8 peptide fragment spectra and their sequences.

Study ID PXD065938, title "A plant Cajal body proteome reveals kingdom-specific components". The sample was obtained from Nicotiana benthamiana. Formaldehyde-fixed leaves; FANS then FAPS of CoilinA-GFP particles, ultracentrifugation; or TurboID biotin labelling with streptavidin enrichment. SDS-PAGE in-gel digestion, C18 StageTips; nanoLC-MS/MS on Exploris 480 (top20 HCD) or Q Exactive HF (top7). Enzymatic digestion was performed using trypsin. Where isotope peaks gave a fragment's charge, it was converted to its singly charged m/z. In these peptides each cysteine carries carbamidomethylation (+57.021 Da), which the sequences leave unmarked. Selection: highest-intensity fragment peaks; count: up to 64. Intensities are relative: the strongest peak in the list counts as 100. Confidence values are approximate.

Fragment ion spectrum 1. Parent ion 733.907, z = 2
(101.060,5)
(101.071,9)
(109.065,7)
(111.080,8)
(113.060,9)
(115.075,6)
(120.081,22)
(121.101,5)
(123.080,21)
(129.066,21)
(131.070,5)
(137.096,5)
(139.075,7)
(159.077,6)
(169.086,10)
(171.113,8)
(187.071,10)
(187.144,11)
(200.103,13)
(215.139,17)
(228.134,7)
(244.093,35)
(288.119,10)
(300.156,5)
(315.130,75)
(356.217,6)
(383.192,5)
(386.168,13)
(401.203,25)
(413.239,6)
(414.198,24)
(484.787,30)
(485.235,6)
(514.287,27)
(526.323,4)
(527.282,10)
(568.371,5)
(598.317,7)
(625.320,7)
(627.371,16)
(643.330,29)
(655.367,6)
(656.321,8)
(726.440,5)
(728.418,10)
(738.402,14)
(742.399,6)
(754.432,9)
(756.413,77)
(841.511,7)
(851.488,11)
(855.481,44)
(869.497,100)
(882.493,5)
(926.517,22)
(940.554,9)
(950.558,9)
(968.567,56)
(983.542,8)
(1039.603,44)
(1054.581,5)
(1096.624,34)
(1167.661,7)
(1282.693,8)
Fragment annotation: 1167.661 [y10], 1282.693 [y11 +D], 300.156 [b3 +ALD], 401.203 [b4 +T], 514.287 [b5 +I], 627.371 [b6 +L], 383.192 [b4-H2O], 738.402 [b7-NH3], 101.071 [imm(Q)]
Best candidate: ALDTILQHSNAKR (fairly high)
Share of listed intensity explained: 11%

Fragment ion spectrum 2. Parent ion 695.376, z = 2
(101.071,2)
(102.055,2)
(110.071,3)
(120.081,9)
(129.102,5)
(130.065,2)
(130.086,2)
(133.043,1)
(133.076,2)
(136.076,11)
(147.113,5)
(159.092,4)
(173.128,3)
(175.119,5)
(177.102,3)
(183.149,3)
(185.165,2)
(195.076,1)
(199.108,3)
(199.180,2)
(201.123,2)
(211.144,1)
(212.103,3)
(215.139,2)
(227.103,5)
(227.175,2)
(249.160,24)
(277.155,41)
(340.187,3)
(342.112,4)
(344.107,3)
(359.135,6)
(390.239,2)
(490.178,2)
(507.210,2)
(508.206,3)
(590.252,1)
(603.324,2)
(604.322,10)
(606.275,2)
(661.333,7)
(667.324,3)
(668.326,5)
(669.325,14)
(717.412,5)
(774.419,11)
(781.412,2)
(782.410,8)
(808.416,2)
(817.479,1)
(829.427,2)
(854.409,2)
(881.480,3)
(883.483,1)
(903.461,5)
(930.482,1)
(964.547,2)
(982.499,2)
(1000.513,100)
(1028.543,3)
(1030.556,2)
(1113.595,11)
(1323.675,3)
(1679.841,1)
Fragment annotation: 147.113 [y1 +K], 661.333 [y6], 774.419 [y7 +L], 903.461 [y8 +E], 1000.513 [y9 +P], 1113.595 [y10 +I], 277.155 [b2 +YL], 390.239 [b3 +I], 129.102 [y1-H2O], 130.086 [y1-NH3], 982.499 [y9-H2O], 249.160 [a2], 173.128 [internal-SL-CO], 183.149 [internal-IP-CO], 199.108 [internal-PE-CO], 199.180 [internal-LI-CO], 201.123 [internal-SL], 211.144 [internal-IP], 227.103 [internal-PE], 227.175 [internal-LI], 340.187 [internal-IPE], 102.055 [imm(E)], 133.043 [imm(C(cam))], 136.076 [imm(Y)]
Best candidate: YLIPELGPCSLK (high)
Share of listed intensity explained: 65%

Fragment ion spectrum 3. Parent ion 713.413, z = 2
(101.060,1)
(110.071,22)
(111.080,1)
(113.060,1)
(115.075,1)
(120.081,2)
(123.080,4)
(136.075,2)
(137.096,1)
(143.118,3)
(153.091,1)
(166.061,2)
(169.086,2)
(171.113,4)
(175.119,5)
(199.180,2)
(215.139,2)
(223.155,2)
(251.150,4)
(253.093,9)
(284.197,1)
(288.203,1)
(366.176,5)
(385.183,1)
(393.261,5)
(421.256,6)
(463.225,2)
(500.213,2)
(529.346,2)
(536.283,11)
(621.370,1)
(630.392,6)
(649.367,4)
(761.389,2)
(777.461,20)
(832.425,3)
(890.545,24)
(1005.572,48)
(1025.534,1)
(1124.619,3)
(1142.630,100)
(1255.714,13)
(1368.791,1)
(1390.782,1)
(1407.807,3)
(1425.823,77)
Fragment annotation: 175.119 [y1 +R], 288.203 [y2 +L], 529.346 [y4 +QI], 630.392 [y5 +T], 777.461 [y6 +F], 890.545 [y7 +I], 1005.572 [y8 +D], 1142.630 [y9 +H], 1255.714 [y10 +I], 1368.791 [y11 +L], 171.113 [b2 +GL], 284.197 [b3 +I], 421.256 [b4 +H], 536.283 [b5 +D], 649.367 [b6 +I], 1025.534 [b9 +FTQ], 1124.619 [y9-H2O], 143.118 [a2], 393.261 [a4], 621.370 [a6], 1425.823 [precursor], 223.155 [internal-IH-CO], 251.150 [internal-IH], 253.093 [internal-HD], 366.176 [internal-IHD], 110.071 [imm(H)], 120.081 [imm(F)]
Best candidate: GLIHDIFTQILR (high)
Share of listed intensity explained: 92%

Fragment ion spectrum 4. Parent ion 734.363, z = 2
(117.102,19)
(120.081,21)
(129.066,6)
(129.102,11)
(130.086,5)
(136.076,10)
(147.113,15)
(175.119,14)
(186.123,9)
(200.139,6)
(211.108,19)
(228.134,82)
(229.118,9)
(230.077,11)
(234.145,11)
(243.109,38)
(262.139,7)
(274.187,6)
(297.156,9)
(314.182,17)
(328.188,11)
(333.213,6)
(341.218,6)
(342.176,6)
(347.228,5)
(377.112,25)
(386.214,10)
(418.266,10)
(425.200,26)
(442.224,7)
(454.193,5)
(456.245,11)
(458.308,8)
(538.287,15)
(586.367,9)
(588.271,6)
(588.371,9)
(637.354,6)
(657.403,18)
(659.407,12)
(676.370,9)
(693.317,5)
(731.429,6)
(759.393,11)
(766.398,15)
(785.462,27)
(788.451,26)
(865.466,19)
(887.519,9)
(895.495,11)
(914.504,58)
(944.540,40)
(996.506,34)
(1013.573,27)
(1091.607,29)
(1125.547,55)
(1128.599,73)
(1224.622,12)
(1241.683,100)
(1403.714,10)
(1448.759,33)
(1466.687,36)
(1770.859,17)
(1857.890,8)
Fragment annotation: 147.113 [y1 +K], 234.145 [y2 +S], 347.228 [y3 +L], 418.266 [y4 +A], 588.371 [y6 +GI], 659.407 [y7 +A], 788.451 [y8 +E], 887.519 [y9 +V], 944.540 [y10 +G], 1091.607 [y11 +F], 230.077 [b2 +DN], 377.112 [b3 +M(ox)], 129.102 [y1-H2O], 130.086 [y1-NH3], 386.214 [y8-NH3++], 120.081 [imm(F)]
Best candidate: DNM(ox)FGVEAGIALSK (high)
Share of listed intensity explained: 21%
Likely also present: AGNVEMVEVIYDK (2+, m/z 733.86): 129.066 [b2], 243.109 [b3], 262.139 [y2], 342.176 [b4], 425.200 [y3], 538.287 [y4], 637.354 [y5], 766.398 [y6], 865.466 [y7], 996.506 [y8], 1125.547 [y9], 1224.622 [y10]

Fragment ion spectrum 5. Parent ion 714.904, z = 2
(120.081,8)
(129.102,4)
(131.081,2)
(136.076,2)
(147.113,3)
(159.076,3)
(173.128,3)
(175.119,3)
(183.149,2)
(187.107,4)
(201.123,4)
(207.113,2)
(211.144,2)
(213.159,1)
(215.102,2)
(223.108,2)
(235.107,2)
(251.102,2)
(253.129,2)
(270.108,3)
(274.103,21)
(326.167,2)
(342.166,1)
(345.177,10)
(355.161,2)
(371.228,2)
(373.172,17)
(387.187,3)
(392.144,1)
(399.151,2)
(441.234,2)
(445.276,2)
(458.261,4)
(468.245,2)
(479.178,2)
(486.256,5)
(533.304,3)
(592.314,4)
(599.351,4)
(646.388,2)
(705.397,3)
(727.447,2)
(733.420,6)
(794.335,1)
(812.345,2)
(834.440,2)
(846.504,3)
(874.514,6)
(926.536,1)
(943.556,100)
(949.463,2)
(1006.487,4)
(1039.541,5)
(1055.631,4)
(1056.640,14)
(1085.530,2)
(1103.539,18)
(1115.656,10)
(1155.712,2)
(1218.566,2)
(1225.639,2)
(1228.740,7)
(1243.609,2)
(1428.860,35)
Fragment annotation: 175.119 [y1 +R], 533.304 [y5], 646.388 [y6 +L], 733.420 [y7 +S], 846.504 [y8 +L], 943.556 [y9 +P], 1056.640 [y10 +L], 1155.712 [y11 +V], 159.076 [b2 +SA], 274.103 [b3 +D], 373.172 [b4 +V], 486.256 [b5 +L], 926.536 [y9-NH3], 355.161 [b4-H2O], 468.245 [b5-H2O], 131.081 [a2], 345.177 [a4], 458.261 [a5], 173.128 [internal-LS-CO], 183.149 [internal-LP-CO], 187.107 [internal-DV-CO], 201.123 [internal-LS], 211.144 [internal-LP], 213.159 [internal-VL], 215.102 [internal-DV], 371.228 [internal-LSLG]
Best candidate: SADVLPLSLGSTLR (high)
Share of listed intensity explained: 58%

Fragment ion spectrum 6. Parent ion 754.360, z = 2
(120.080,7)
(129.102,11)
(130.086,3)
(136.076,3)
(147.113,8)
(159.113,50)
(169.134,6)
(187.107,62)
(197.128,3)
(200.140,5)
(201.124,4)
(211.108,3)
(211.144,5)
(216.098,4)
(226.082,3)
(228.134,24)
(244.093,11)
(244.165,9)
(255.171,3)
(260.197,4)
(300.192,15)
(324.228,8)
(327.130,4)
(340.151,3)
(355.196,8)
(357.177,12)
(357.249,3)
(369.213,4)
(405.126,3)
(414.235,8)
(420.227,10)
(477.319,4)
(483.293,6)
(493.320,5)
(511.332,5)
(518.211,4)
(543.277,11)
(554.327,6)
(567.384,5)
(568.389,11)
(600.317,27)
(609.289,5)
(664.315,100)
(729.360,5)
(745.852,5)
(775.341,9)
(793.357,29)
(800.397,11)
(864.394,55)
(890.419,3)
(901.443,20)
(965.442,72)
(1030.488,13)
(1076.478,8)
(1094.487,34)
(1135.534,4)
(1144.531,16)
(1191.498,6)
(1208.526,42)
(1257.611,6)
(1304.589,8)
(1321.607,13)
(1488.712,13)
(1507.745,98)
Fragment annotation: 147.113 [y1 +K], 260.197 [y2 +L], 420.227 [y3 +C], 664.315 [y5 +PM(ox)], 793.357 [y6 +E], 864.394 [y7 +A], 965.442 [y8 +T], 1094.487 [y9 +E], 1208.526 [y10 +N], 1321.607 [y11 +L], 187.107 [b2 +SV], 300.192 [b3 +L], 414.235 [b4 +N], 543.277 [b5 +E], 129.102 [y1-H2O], 130.086 [y1-NH3], 600.317 [y5-CH4SO], 729.360 [y6-CH4SO], 775.341 [y6-H2O], 800.397 [y7-CH4SO], 901.443 [y8-CH4SO], 1030.488 [y9-CH4SO], 1076.478 [y9-H2O], 1144.531 [y10-CH4SO], 1191.498 [y10-NH3], 1257.611 [y11-CH4SO], 1304.589 [y11-NH3], 159.113 [a2], 745.852 [precursor-NH3++], 200.140 [internal-LN-CO], 216.098 [internal-NE-CO], 226.082 [internal-NE-H2O], 228.134 [internal-LN], 244.093 [internal-NE], 357.177 [internal-LNE], 405.126 [internal-PM(ox)C], 518.211 [internal-PM(ox)CL]
Best candidate: SVLNETAEPM(ox)CLK (high)
Share of listed intensity explained: 75% | Protein: Nuclear pore complex protein Nup85 (NbNup75b, W6JLG9)

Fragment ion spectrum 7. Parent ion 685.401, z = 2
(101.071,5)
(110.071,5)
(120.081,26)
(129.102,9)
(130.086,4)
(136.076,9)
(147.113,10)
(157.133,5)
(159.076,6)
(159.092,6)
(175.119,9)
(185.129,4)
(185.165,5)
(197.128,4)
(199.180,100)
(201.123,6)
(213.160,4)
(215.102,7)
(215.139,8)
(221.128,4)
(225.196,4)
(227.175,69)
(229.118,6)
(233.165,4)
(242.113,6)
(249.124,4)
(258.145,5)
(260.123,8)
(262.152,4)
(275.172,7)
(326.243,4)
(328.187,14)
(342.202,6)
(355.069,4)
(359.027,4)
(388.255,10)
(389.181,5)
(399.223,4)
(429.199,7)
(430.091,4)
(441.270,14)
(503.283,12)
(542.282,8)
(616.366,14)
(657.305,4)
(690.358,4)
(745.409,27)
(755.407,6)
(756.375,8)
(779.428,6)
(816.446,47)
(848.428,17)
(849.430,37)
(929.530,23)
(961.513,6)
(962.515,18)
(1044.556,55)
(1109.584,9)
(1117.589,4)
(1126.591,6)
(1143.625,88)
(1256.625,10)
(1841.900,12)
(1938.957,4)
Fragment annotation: 147.113 [y1 +K], 275.172 [y2 +Q], 388.255 [y3 +I], 503.283 [y4 +D], 616.366 [y5 +L], 745.409 [y6 +E], 816.446 [y7 +A], 929.530 [y8 +L], 1044.556 [y9 +D], 1143.625 [y10 +V], 227.175 [b2 +LI], 326.243 [b3 +V], 441.270 [b4 +D], 129.102 [y1-H2O], 130.086 [y1-NH3], 258.145 [y2-NH3], 1126.591 [y10-NH3], 199.180 [a2], 157.133 [internal-LA-CO], 185.129 [internal-LA], 185.165 [internal-IV-CO], 201.123 [internal-DL-CO], 213.160 [internal-IV], 215.102 [internal-VD], 229.118 [internal-DL], 328.187 [internal-IVD], 342.202 [internal-LDI], 399.223 [internal-VDLA], 429.199 [internal-DLAE], 101.071 [imm(Q)]
Best candidate: LIVDLAELDIQK (high)
Share of listed intensity explained: 68%

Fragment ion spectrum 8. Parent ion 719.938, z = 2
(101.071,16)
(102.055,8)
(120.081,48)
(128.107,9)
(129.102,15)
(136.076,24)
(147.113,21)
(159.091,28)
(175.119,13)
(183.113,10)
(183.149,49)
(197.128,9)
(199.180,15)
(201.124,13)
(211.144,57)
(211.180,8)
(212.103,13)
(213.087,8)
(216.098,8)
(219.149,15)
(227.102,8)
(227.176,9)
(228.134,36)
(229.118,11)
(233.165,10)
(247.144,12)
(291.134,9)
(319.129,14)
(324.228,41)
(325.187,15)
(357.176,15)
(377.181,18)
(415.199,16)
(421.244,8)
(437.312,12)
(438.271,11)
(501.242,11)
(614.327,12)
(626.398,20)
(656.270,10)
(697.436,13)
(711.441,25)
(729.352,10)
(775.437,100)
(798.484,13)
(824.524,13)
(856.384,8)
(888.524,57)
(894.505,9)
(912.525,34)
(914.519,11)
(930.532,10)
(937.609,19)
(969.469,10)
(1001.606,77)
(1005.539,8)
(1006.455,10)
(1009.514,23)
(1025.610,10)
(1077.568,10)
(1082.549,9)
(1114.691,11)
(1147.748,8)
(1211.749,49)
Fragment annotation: 147.113 [y1 +K], 775.437 [y7], 888.524 [y8 +L], 1001.606 [y9 +I], 1114.691 [y10 +I], 1211.749 [y11 +P], 228.134 [b2 +LN], 325.187 [b3 +P], 438.271 [b4 +I], 129.102 [y1-H2O], 711.441 [y7-CH4SO], 824.524 [y8-CH4SO], 937.609 [y9-CH4SO], 1147.748 [y11-CH4SO], 421.244 [b4-NH3], 324.228 [internal-PII], 437.312 [internal-PIIL]
Best candidate: LNPIILPLM(ox)ASIK (high)
Share of listed intensity explained: 42%